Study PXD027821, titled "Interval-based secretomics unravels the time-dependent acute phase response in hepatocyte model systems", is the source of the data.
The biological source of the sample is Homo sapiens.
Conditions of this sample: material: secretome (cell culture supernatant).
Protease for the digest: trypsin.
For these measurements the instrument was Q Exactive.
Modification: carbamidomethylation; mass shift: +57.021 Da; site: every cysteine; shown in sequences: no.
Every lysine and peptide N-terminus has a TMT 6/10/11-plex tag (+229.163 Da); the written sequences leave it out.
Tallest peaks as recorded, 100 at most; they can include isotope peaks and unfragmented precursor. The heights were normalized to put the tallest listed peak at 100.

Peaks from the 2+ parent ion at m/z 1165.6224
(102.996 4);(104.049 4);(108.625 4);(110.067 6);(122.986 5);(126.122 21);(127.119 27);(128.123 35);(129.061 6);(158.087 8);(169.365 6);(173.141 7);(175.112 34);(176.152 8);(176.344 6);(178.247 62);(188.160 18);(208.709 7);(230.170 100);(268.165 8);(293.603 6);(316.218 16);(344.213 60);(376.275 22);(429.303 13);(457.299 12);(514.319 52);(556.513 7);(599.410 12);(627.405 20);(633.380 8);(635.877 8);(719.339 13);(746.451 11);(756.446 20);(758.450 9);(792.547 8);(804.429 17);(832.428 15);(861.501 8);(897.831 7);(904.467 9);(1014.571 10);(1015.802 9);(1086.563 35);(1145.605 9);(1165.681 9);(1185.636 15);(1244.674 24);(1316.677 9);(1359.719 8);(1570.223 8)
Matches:
- NLGIESQDVMQQATNAILR (99%)
Mods: only the fixed ones
Calculated mass: 2329.2263 Da
Mass error: +1.7 ppm
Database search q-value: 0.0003
Protein match: Probable ATP-dependent RNA helicase DDX46 (DDX46, Q7L014)
Location: 864-882
Annotation: 126.122 reporter ion, 127.119 reporter ion, 128.123 reporter ion, 230.170 whole tag, 316.218 a1, 344.213 b1, 429.303 a2, 457.299 b2, 514.319 b3, 599.410 a4, 627.405 b4, 756.446 b5, 758.450 y7, 1014.571 y9, 1086.563 b8, 1145.605 y10, 1185.636 b9, 1244.674 y11, 1316.677 b10, 1359.719 y12